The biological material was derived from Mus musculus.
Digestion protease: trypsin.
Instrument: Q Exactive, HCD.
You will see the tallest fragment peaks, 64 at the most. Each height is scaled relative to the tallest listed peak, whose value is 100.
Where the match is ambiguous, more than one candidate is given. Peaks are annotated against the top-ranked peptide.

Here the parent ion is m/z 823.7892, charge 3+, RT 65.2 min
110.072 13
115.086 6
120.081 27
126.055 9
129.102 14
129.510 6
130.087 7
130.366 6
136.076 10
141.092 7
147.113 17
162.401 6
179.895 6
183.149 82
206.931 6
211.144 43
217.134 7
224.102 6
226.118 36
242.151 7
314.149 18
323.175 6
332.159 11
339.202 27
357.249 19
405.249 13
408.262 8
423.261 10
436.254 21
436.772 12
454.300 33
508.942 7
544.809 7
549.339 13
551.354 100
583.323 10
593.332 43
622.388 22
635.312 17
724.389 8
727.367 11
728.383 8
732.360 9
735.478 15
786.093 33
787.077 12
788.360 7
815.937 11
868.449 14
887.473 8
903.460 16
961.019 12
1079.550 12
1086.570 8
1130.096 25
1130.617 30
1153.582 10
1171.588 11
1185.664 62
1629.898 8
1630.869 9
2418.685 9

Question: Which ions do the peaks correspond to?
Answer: 147.11 is y(1) +K, 357.25 is y(3) +PL, 454.30 is y(4) +P, 551.35 is y(5) +P, 622.39 is y(6) +A, 735.48 is y(7) +L, 436.77 is y(8)++ +H, 544.81 is y(10)++ +SE, 1185.66 is y(11) +P, 593.33 is y(11)++, 1629.90 is y(15), 887.47 is y(17)++ +GS, 961.02 is y(18)++ +F, 1130.10 is y(21)++ +PQL, 786.09 is y(22)+++ +P, 211.14 is b(2) +LP, 436.25 is b(4) +PQ, 549.34 is b(5) +L, 129.10 is y(1)-H2O, 130.09 is y(1)-NH3, 183.15 is a(2), 408.26 is a(4), 226.12 is int PQ, 242.15 is int QL, 314.15 is int SPF-H2O, 332.16 is int SPF, 339.20 is int PQL, 405.25 is int PPPL, 583.32 is int PPQLF, 635.31 is int PSEHLA, 110.07 is imm H, 120.08 is imm F

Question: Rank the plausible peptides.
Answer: LPPQLFGSPFSLPSEHLAPPPLK (firm, 99%)